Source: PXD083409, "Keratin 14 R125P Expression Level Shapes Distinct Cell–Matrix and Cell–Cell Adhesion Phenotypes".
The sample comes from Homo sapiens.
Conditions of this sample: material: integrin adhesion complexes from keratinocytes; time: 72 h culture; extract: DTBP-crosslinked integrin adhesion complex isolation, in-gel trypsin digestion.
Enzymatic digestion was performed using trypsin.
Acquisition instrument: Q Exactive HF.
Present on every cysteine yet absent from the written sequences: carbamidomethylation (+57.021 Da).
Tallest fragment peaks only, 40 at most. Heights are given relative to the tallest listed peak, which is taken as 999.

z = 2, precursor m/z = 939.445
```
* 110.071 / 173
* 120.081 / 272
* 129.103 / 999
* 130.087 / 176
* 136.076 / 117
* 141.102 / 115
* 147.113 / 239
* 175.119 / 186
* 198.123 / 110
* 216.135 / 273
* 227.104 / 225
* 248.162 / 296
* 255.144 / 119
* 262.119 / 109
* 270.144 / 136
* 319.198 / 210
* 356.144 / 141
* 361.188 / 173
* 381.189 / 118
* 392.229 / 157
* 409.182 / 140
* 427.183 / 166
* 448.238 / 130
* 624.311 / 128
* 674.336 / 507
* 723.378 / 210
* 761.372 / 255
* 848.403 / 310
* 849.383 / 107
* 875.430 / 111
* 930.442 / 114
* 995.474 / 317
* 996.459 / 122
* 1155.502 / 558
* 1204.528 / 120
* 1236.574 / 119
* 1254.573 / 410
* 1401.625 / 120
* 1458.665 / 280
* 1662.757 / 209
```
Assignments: 147.113 y1+ +K, 248.162 y2+ +T, 319.198 y3+ +A, 448.238 y4+ +E, 674.336 y6+ +PE, 761.372 y7+ +S, 848.403 y8+ +S, 995.474 y9+ +F, 1155.502 y10+ +C, 1254.573 y11+ +V, 1401.625 y12+ +F, 1458.665 y13+ +G, 1662.757 y15+ +GF, 216.135 b2+ +SK, 624.311 b6+, 723.378 b7+ +V, 129.103 y1-H2O+, 130.087 y1-NH3+, 1236.574 y11-H2O+, 198.123 b2-H2O+, 255.144 b3-H2O+, 930.442 prec-H2O++, 227.104 PE internal, 262.119 GFG internal, 356.144 PEE internal, 427.183 PEEA internal, 120.081 imm F
Possible sequences:
#1 SKGFGFVCFSSPEEATK | very strong, 99%
Mods: only the fixed ones | Bonds covered: 13 of 16 | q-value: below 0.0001 | Stretches of unproven order: S1-K2, G3-F4, P12-E13